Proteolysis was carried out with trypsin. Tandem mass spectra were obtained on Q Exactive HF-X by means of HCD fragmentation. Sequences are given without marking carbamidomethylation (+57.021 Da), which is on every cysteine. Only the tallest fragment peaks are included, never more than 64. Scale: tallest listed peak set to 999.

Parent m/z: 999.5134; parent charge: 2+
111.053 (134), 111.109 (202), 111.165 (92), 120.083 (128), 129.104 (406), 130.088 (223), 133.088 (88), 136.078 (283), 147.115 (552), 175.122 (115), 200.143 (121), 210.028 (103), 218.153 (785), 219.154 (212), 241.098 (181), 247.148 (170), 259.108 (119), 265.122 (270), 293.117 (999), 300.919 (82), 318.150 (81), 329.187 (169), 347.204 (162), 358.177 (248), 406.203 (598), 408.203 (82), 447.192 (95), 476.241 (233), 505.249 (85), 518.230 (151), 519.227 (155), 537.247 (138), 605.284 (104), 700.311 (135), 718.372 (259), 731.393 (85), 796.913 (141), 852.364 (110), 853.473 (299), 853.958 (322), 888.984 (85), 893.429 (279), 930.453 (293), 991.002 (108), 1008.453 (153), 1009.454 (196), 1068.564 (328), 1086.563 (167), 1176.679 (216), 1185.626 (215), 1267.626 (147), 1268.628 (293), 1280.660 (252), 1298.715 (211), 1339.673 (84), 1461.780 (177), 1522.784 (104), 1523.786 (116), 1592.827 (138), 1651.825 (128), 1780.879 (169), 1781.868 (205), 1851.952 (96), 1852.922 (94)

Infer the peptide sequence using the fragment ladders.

Precursor m/z 999.5134 at 2+ works out to 1997.012 Da neutral mass.

y series, C-terminal residue first, counted from water plus a proton (19.018):
y1 147.115: +128.097 = K
y2 218.153: +71.038 = A
y4 476.241: +258.088 = a gap consistent with E + E
y5 605.284: +129.043 = E
y6 718.372: +113.088 = L/I
y8 930.453: +212.081 = a gap that may be D + P (this step gives no order)
y9 1086.563: +156.110 = R
y10 1185.626: +99.063 = V
y11 1298.715: +113.089 = L/I
y12 1461.780: +163.065 = Y
y13 1592.827: +131.047 = M
Between the last y ion and the whole peptide (MH+): 405.19 = residues left unassigned

b ladder, read from the N-terminal end, beginning with a proton (1.007):
b2 293.117: +292.110 = a gap that may be E + Y (this step gives no order)
b3 406.203: +113.086 = L/I
b4 537.247: +131.044 = M
b5 700.311: +163.064 = Y
b(n) 1068.564: +368.253 = residues left unassigned
b(n) 1280.660: +212.096 = a gap that may be D + P (this step gives no order)
b(n) 1522.784: +242.124 = a gap that may be E + L/I, or K + N (this step gives no order)
b(n) 1651.825: +129.041 = E
b(n) 1780.879: +129.054 = E
From the end of the b ladder to the whole peptide (MH+, less water): 199.13 = a gap that may be A + K (this step gives no order)

Result: <gap 292.110>LMYLVR<gap 212.096>LEEEAK, incomplete where a mass is shown. L = Leu or Ile.

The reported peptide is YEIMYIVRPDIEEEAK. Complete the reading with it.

292.110 = YE (calculated 292.106)
212.096 = PD (calculated 212.080)
Whole peptide: calculated 1996.982 Da, measured 1997.012.

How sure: 99%
Identified fragments:
147.115: y1
218.153: y2
476.241: y4
605.284: y5
718.372: y6
930.453: y8
1086.563: y9
1185.626: y10
1298.715: y11
1461.780: y12
731.393: y12(2+)
1592.827: y13
796.913: y13(2+)
293.117: b2
406.203: b3
537.247: b4
700.311: b5
1068.564: b8
1280.660: b10
1522.784: b12
1651.825: b13
1780.879: b14
129.104: y1-H2O
130.088: y1-NH3
200.143: y2-H2O
329.187: y3-H2O
265.122: a2
991.002: precursor-NH3(2+)
408.203: int. IMY
136.078: Y immonium
1523.786: b12+i
1781.868: b14+i